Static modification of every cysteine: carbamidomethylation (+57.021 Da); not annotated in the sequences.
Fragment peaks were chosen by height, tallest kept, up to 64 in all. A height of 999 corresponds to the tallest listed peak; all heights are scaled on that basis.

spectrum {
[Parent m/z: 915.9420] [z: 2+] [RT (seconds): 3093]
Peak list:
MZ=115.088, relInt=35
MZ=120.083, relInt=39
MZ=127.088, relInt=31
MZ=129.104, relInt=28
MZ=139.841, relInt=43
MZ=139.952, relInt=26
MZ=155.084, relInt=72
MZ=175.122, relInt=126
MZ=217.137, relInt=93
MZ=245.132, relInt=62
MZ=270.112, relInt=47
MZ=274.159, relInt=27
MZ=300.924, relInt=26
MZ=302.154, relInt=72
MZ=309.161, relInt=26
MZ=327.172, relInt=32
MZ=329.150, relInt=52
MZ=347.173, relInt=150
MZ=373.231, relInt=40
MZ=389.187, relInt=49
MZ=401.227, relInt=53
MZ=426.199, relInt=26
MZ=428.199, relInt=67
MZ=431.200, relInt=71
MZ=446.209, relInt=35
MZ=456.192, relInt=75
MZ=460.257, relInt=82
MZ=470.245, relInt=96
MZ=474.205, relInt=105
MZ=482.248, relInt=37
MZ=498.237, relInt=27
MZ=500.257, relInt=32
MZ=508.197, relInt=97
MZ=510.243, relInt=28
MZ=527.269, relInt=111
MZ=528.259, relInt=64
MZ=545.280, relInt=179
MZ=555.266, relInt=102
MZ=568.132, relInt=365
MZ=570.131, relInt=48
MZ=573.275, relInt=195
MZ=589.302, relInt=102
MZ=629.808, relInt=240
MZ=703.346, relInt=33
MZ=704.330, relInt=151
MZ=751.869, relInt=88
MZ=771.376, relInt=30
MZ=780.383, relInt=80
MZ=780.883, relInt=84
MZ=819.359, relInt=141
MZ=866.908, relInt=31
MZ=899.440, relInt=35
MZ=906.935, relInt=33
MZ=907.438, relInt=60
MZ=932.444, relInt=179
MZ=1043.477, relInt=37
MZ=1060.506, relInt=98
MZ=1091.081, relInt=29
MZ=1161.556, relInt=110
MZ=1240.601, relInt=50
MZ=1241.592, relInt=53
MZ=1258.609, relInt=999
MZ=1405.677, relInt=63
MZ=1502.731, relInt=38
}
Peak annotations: y1 at 175.122, y3 at 347.173, y4 at 460.257, y5 at 589.302, y6 at 704.330, y7 at 819.359, y8 at 932.444, y9 at 1060.506, y10 at 1161.556, y11 at 1258.609, y11^2 at 629.808, y12 at 1405.677, y12^2 at 703.346, y13 at 1502.731, y13^2 at 751.869, y14^2 at 780.383, b4 at 329.150, b6 at 573.275, b8 at 771.376, b9 at 899.440, y9-NH3 at 1043.477, y11-H2O at 1240.601, y11-NH3 at 1241.592, b6-H2O at 555.266, a2 at 129.104, a6 at 545.280, parent-H2O^2 at 906.935, int GP-CO at 127.088, int GP at 155.084, int PF-CO at 217.137, int PF at 245.132, int DGP at 270.112, int GPF at 302.154, int PTQ-H2O at 309.161, int PTQ at 327.172, immonium F at 120.083, y14^2 iso1 at 780.883, parent-H2O^2 iso1 at 907.438
What it could be:
- VGDGPFPTQLDDEIGDR: 0.99
Modifications: none; Molecular formula: C78H119N21O30; Theoretical neutral mass: 1829.8432 Da; Share of listed intensity explained: 71%; Cleavages seen: 13 of 16; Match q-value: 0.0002; Protein: Adenylosuccinate synthetase (purA, A0A1D2LGJ9); Residues: 272-288

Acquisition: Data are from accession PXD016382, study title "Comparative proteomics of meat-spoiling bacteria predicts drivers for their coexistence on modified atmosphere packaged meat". Sample conditions: material: bacterial cells; medium: meat simulation medium; time: exponential growth phase. Protease: trypsin. Acquired on Q Exactive HF-X with HCD.